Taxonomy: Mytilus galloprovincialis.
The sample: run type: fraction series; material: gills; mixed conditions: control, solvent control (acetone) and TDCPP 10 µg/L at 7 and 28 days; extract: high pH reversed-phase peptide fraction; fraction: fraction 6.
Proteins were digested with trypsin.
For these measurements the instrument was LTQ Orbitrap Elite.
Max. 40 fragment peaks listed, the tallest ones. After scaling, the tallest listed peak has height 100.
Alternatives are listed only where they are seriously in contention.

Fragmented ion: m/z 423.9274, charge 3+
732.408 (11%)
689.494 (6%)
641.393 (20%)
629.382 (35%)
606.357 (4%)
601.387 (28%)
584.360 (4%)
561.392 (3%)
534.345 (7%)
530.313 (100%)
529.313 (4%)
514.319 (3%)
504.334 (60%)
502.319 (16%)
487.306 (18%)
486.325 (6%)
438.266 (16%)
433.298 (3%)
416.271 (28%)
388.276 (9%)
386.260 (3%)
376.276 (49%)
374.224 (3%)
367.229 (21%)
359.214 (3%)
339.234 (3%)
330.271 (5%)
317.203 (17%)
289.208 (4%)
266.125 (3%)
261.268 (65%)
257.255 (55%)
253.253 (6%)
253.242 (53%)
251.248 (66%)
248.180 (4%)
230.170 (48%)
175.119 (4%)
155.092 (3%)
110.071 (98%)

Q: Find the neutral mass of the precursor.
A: Taking the proton mass 1.00728 off the m/z and then multiplying by 3 gives 1268.760 Da.

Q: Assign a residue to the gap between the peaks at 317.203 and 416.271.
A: Peak-to-peak difference 99.068; matches valine (V), residue mass 99.068.

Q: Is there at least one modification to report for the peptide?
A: Yes. Present: a TMT 6/10/11-plex tag on the N-terminus and a TMT 6/10/11-plex tag on K7.

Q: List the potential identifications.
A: {"[TMT6plex]-SVNVHQK[TMT6plex]": "very strong, 99%"}

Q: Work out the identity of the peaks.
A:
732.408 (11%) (unknown)
689.494 (6%) (unknown)
641.393 (20%) (y3)
629.382 (35%) (b4)
606.357 (4%) (unknown)
601.387 (28%) (a4)
584.360 (4%) (unknown)
561.392 (3%) (unknown)
534.345 (7%) (unknown)
530.313 (100%) (b3)
529.313 (4%) (unknown)
514.319 (3%) (unknown)
504.334 (60%) (y2)
502.319 (16%) (a3)
487.306 (18%) (y2-NH3)
486.325 (6%) (y2-H2O)
438.266 (16%) (unknown)
433.298 (3%) (unknown)
416.271 (28%) (b2)
388.276 (9%) (a2)
386.260 (3%) (unknown)
376.276 (49%) (y1)
374.224 (3%) (unknown)
367.229 (21%) (unknown)
359.214 (3%) (unknown)
339.234 (3%) (unknown)
330.271 (5%) (unknown)
317.203 (17%) (b1)
289.208 (4%) (a1)
266.125 (3%) (int(HQ))
261.268 (65%) (unknown)
257.255 (55%) (unknown)
253.253 (6%) (unknown)
253.242 (53%) (unknown)
251.248 (66%) (unknown)
248.180 (4%) (unknown)
230.170 (48%) (whole tag)
175.119 (4%) (unknown)
155.092 (3%) (unknown)
110.071 (98%) (Imm-H)

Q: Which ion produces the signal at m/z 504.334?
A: m/z 504.334 corresponds to y2, i.e. the last 2 residues (QK), charge 1+.

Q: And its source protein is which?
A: Kinesin-like protein (MGAL_10B032452, A0A8B6EJE5), residues 50 to 56.

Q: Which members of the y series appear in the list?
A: y1, y2 and y3.